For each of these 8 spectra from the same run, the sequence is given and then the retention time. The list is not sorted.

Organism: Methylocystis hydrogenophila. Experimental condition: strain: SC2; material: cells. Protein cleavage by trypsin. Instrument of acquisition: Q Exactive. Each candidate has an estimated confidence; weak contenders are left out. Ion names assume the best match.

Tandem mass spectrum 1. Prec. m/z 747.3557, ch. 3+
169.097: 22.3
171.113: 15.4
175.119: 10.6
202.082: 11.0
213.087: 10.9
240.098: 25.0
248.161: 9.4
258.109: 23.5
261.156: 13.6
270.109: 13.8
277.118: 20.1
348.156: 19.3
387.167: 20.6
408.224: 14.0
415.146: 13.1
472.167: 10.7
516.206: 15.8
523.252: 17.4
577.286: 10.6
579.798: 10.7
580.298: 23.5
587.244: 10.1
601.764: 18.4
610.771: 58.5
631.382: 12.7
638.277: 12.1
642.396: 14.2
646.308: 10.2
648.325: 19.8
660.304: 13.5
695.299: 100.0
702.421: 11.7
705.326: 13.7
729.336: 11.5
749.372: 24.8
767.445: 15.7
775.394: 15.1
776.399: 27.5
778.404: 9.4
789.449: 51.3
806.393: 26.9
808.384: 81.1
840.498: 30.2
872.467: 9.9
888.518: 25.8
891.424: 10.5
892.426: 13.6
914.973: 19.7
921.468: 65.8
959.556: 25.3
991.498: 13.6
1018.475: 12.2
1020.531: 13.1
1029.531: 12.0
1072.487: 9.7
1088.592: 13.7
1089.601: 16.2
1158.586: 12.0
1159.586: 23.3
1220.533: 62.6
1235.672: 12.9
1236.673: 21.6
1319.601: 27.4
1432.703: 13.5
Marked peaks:
261.156 → y2
408.224 → y3
523.252 → y4
638.277 → y5
695.299 → y6
348.156 → y6^2+
808.384 → y7
921.468 → y8
1020.531 → y9
577.286 → b4
648.325 → b5
749.372 → b6
806.393 → b7
1018.475 → b9
1220.533 → b11
610.771 → b11^2+
1319.601 → b12
660.304 → b12^2+
601.764 → b11-H2O^2+
778.404 → a7
171.113 → int(IG)
213.087 → int(PD)
270.109 → int(GPD)
415.146 → int(PDSD)
Candidate: WRAYATGPDSDVLIGDDFNK
Confidence in the match: confident, 99%
Eluted at 70.8 min

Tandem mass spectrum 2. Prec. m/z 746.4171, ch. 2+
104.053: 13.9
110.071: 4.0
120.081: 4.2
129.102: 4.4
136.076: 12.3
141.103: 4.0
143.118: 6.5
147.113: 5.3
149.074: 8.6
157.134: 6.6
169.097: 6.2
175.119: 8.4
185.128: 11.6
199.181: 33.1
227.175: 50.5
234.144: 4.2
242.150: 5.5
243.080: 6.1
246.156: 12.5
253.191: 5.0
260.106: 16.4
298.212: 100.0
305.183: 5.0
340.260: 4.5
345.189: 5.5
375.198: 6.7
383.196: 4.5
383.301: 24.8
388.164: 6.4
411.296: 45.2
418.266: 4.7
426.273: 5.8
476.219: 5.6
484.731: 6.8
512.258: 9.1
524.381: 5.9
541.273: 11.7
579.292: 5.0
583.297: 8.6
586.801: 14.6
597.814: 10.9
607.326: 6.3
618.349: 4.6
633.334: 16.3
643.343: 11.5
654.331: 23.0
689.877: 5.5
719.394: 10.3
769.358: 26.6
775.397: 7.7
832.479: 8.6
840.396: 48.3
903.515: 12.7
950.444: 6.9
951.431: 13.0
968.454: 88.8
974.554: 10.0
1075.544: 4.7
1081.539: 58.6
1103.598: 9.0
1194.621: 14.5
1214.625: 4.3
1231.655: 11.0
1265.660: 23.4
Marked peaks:
175.119 → y1
246.156 → y2
375.198 → y3
512.258 → y4
583.297 → y5
654.331 → y6
769.358 → y7
840.396 → y8
968.454 → y9
484.731 → y9^2+
1081.539 → y10
541.273 → y10^2+
1194.621 → y11
597.814 → y11^2+
1265.660 → y12
633.334 → y12^2+
689.877 → y13^2+
227.175 → b2
298.212 → b3
411.296 → b4
524.381 → b5
950.444 → y9-H2O
951.431 → y9-NH3
476.219 → y9-NH3^2+
199.181 → a2
383.301 → a4
157.134 → int(LA-CO)
185.128 → int(LA)
242.150 → int(IQ)
426.273 → int(ALIQ)
110.071 → immonium H
Candidate: ILALIQADAAHEAR
Confidence in the match: confident, 99%
Looks chimeric with: MQQEAALTAELASK, charge 2, m/z 745.88; its peaks: y1 147.113, y2 234.144, b2 260.106, y3 305.183, b3 388.164, y4 418.266, y6 618.349, y7 719.394, y8 832.479, y9 903.515, y10 974.554, y11 1103.598, y12 1231.655
Eluted at 59.1 min

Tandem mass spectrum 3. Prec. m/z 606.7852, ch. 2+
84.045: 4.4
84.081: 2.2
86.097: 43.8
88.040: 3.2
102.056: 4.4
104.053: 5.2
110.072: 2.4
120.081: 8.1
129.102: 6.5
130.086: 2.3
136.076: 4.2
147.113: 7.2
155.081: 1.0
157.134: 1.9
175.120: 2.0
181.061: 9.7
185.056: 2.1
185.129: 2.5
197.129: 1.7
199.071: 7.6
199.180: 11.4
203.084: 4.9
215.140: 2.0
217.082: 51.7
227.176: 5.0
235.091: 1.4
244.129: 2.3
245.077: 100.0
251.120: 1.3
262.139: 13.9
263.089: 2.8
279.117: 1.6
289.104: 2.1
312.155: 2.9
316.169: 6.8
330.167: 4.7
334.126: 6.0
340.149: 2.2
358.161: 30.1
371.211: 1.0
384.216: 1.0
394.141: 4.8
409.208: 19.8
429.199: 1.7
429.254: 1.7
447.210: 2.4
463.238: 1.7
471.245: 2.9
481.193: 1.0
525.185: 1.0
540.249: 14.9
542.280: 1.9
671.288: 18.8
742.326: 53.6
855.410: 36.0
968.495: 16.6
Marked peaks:
147.113 → y1
262.139 → y2
409.208 → y3
540.249 → y4
671.288 → y5
742.326 → y6
855.410 → y7
968.495 → y8
245.077 → b2
358.161 → b3
471.245 → b4
542.280 → b5
129.102 → y1-H2O
130.086 → y1-NH3
244.129 → y2-H2O
340.149 → b3-H2O
88.040 → a1
217.082 → a2
330.167 → a3
157.134 → int(LA-CO)
185.129 → int(LA)
199.180 → int(LL-CO)
203.084 → int(AM)
227.176 → int(LL)
251.120 → int(MF-CO)
263.089 → int(MM)
279.117 → int(MF)
316.169 → int(LAM)
334.126 → int(AMM)
394.141 → int(MFD)
429.254 → int(LLAM)
447.210 → int(LAMM)
481.193 → int(AMMF)
525.185 → int(MMFD)
84.045 → immonium E-H2O
84.081 → immonium K-NH3
86.097 → immonium L/I
102.056 → immonium E
104.053 → immonium M
120.081 → immonium F
Candidate: DELLAMMFDK
Confidence in the match: confident, 99%
Eluted at 99.7 min

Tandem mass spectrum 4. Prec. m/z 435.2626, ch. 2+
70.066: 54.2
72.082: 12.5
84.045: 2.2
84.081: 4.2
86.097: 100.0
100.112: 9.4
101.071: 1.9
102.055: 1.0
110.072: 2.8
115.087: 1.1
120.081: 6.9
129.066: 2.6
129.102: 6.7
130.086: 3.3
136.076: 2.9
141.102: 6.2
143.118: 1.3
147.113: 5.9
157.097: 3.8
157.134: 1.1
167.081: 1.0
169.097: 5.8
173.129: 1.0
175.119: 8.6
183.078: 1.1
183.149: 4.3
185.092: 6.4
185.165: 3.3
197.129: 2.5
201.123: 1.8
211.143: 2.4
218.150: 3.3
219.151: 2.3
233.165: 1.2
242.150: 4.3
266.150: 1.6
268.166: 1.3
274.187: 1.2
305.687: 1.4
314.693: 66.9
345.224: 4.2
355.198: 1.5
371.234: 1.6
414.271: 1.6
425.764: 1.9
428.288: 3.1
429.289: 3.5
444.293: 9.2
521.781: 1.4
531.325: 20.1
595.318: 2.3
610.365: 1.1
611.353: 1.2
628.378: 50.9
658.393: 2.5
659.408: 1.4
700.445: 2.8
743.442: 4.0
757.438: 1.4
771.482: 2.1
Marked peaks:
175.119 → y1
274.187 → y2
345.224 → y3
444.293 → y4
531.325 → y5
628.378 → y6
314.693 → y6^2+
371.234 → y7^2+
129.066 → b2
242.150 → b3
610.365 → y6-H2O
611.353 → y6-NH3
305.687 → y6-H2O^2+
101.071 → a2
157.097 → int(PS-CO)
167.081 → int(PS-H2O)
183.149 → int(LP-CO)
185.092 → int(PS)
211.143 → int(LP)
268.166 → int(GLP)
355.198 → int(GLPS)
70.066 → immonium P
72.082 → immonium V
86.097 → immonium L/I
Candidate: AGLPSVAVR
Confidence in the match: confident, 99%
Eluted at 47.8 min

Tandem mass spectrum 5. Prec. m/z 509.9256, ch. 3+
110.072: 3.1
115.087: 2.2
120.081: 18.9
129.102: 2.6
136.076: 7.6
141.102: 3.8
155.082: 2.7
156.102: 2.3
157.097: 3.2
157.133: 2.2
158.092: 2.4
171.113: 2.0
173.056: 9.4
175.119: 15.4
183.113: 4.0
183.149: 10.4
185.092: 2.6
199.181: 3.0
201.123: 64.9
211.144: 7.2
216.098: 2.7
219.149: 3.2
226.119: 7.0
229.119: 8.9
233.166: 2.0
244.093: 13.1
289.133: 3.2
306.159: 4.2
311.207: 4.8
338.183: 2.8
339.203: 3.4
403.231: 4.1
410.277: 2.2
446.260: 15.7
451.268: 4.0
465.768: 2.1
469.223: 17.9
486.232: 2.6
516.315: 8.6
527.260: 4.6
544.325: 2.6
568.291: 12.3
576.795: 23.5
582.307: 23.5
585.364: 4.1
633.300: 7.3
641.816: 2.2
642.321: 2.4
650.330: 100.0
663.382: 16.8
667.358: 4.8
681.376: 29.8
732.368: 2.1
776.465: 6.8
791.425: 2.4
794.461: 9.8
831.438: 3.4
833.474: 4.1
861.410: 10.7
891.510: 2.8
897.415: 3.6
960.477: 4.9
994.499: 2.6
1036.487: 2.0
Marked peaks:
175.119 → y1
306.159 → y2
469.223 → y3
568.291 → y4
667.358 → y5
897.415 → y7
527.260 → y8^2+
576.795 → y9^2+
650.330 → y10^2+
229.119 → b2
861.410 → b7
960.477 → b8
158.092 → y1-NH3
289.133 → y2-NH3
1036.487 → y8-NH3
641.816 → y10-NH3^2+
201.123 → a2
486.232 → int(VRDD)
120.081 → immonium F
136.076 → immonium Y
642.321 → y10-NH3^2+ 13C
Candidate: DLFVRDDVVYMR
Confidence in the match: confident, 99%
Eluted at 73.4 min

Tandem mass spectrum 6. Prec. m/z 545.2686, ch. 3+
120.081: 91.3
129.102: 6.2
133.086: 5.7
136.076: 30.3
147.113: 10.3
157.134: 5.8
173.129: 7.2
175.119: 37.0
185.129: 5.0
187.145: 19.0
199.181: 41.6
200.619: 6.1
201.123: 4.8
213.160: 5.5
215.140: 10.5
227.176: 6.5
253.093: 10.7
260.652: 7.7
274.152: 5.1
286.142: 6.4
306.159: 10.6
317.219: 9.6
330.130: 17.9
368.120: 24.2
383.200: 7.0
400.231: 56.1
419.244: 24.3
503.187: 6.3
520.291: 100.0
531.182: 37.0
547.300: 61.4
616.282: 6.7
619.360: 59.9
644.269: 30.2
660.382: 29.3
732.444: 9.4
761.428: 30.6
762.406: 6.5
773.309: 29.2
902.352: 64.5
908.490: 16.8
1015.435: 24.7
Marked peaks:
175.119 → y1
306.159 → y2
419.244 → y3
520.291 → y4
260.652 → y4^2+
619.360 → y5
732.444 → y6
253.093 → b2
368.120 → b3
531.182 → b4
644.269 → b5
773.309 → b6
902.352 → b7
1015.435 → b8
503.187 → a4
173.129 → int(VT-CO)
187.145 → int(TI-CO)
201.123 → int(VT)
213.160 → int(LV)
215.140 → int(TI)
136.076 → immonium Y
Candidate: DHDYLEELVTIMR
Confidence in the match: confident, 99%
Eluted at 107.9 min

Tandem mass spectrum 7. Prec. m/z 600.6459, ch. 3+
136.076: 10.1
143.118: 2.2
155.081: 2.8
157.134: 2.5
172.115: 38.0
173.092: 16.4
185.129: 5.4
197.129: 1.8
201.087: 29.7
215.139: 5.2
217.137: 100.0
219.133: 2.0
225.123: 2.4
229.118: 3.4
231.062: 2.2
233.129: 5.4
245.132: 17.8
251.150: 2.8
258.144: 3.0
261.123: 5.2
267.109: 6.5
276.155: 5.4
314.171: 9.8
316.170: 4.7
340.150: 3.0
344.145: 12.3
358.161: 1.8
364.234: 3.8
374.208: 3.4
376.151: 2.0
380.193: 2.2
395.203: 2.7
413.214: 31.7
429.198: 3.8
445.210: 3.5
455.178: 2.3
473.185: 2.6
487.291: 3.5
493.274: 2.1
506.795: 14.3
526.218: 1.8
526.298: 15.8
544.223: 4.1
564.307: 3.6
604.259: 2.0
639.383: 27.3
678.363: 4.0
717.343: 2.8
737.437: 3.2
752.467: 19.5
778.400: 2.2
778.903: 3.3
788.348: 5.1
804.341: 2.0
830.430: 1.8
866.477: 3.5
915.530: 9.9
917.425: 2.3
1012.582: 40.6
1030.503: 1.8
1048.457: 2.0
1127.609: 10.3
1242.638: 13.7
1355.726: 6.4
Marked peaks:
276.155 → y2
413.214 → y3
526.298 → y4
639.383 → y5
752.467 → y6
915.530 → y7
1012.582 → y8
506.795 → y8^2+
1127.609 → y9
564.307 → y9^2+
1242.638 → y10
1355.726 → y11
678.363 → y11^2+
778.400 → y13^2+
245.132 → b2
316.170 → b3
445.210 → b4
788.348 → b7
1048.457 → b9
258.144 → y2-H2O
395.203 → y3-H2O
217.137 → a2
157.134 → int(IA-CO)
173.092 → int(AE-CO)
185.129 → int(IA)
201.087 → int(AE)
229.118 → int(LD)
231.062 → int(DD)
233.129 → int(PY-CO)
251.150 → int(IH)
261.123 → int(PY)
267.109 → int(HE)
314.171 → int(IAE)
340.150 → int(ELD-H2O)
344.145 → int(LDD)
358.161 → int(ELD)
364.234 → int(LIH)
374.208 → int(PYI)
376.151 → int(DPY)
380.193 → int(IHE)
429.198 → int(AELD)
473.185 → int(ELDD)
487.291 → int(PYIL)
493.274 → int(LIHE)
737.437 → int(PYILIH)
136.076 → immonium Y
778.903 → y13^2+ 13C
Candidate: MIAELDDPYILIHEK
Confidence in the match: confident, 99%
Eluted at 85.0 min

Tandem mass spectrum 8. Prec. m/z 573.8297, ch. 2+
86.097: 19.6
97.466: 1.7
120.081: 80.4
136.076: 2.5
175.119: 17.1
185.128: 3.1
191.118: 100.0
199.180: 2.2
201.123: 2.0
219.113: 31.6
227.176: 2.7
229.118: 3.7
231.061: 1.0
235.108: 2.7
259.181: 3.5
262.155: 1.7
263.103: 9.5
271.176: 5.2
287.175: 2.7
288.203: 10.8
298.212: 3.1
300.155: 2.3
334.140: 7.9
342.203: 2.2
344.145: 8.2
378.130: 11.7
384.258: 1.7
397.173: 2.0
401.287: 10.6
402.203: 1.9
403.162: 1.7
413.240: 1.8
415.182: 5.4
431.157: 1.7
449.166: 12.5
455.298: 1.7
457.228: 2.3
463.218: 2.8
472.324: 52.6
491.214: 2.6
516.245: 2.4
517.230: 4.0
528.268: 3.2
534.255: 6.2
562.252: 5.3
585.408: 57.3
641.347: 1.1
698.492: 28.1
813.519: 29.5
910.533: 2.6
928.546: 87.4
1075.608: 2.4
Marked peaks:
175.119 → y1
288.203 → y2
401.287 → y3
472.324 → y4
585.408 → y5
698.492 → y6
813.519 → y7
928.546 → y8
1075.608 → y9
219.113 → b2
334.140 → b3
449.166 → b4
562.252 → b5
271.176 → y2-NH3
384.258 → y3-NH3
455.298 → y4-NH3
910.533 → y8-H2O
431.157 → b4-H2O
191.118 → a2
534.255 → a5
185.128 → int(IA)
199.180 → int(LI-CO)
201.123 → int(DL-CO)
227.176 → int(LI)
229.118 → int(DL)
231.061 → int(DD)
235.108 → int(FD-CO)
263.103 → int(FD)
298.212 → int(LIA)
342.203 → int(DLI)
344.145 → int(DDL)
378.130 → int(FDD)
413.240 → int(DLIA)
457.228 → int(DDLI)
491.214 → int(FDDL)
86.097 → immonium L/I
120.081 → immonium F
Candidate: AFDDLIAILR
Confidence in the match: confident, 99%
Eluted at 107.1 min